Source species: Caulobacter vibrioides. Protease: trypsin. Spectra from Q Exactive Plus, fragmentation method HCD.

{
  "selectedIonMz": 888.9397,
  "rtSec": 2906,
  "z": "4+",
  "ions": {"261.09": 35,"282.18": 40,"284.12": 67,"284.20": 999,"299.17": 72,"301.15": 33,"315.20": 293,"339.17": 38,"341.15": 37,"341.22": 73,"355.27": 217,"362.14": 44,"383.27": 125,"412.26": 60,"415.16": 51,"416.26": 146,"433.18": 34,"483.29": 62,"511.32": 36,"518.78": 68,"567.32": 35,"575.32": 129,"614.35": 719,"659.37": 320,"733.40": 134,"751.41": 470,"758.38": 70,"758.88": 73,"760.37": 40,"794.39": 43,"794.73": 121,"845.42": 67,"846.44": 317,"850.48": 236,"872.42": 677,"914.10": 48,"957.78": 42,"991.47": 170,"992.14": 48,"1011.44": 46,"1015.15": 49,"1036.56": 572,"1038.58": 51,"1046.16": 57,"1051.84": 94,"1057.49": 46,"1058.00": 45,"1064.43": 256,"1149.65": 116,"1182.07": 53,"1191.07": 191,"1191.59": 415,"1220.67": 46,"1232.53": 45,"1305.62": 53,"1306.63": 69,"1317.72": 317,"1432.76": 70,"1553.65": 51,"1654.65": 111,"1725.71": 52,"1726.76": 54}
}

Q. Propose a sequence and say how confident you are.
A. VALVQATMETQPVAHDGDAADDPAIWVHPTTPAK
Confidence: 0.99

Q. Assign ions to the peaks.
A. 261.09 is int. ME; 282.18 is int. PAI; 284.12 is int. DPA; 284.20 is b3; 299.17 is int. VQA; 301.15 is int. QAT; 315.20 is y3; 341.22 is int. LVQ; 355.27 is a4; 362.14 is int. TME; 383.27 is b4; 412.26 is int. ALVQ; 433.18 is int. ATME; 511.32 is b5; 518.78 is y9++; 575.32 is y10++; 614.35 is y6; 659.37 is y12++; 733.40 is y7-H2O; 751.41 is y7; 794.39 is y23+++; 850.48 is y8; 1036.56 is y9; 1057.49 is y20++; 1149.65 is y10; 1182.07 is y23-H2O++; 1191.07 is y23++; 1191.59 is y23++ M+1; 1220.67 is y11; 1305.62 is y25++; 1317.72 is y12; 1432.76 is y13

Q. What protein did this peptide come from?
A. Myo-inositol-hexaphosphate 3-phosphohydrolase (CCNA_01353, A0A0H3C7P7), residues 349 to 382.

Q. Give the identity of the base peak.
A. The annotation at m/z 284.20 is b3, which stands for the first 3 residues (VAL), charge 1+.